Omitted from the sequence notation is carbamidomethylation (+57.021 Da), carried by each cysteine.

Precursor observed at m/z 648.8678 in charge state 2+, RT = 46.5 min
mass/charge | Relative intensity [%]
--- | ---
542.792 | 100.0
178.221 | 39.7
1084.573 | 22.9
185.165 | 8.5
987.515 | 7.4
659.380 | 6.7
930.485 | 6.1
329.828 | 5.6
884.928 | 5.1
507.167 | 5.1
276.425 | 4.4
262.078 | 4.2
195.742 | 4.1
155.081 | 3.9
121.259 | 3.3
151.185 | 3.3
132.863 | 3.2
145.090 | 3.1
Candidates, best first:
  VIPGAAEK(gg)IER [probable, 90%]
PTMs: a diglycine remnant of ubiquitin on K8
Intensity explained: 66%
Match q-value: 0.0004
Protein's organism: Homo sapiens
Measured neutral mass: 1295.721 Da
Identified fragments: 155.081 is internal PG; 185.165 is a2; 542.792 is y9²⁺; 659.380 is y4; 930.485 is y7; 987.515 is y8; 1084.573 is y9

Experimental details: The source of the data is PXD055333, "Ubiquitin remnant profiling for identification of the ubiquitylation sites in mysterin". The specimen is from Homo sapiens. Conditions of this sample: strain: HEK293T; material: cells; genotype: mysterin RZ finger mutant (H4509A) overexpression; extract: K-ε-GG ubiquitin remnant peptide enrichment. Proteolysis: trypsin. Fragmentation by HCD; spectra measured on Orbitrap Fusion Lumos.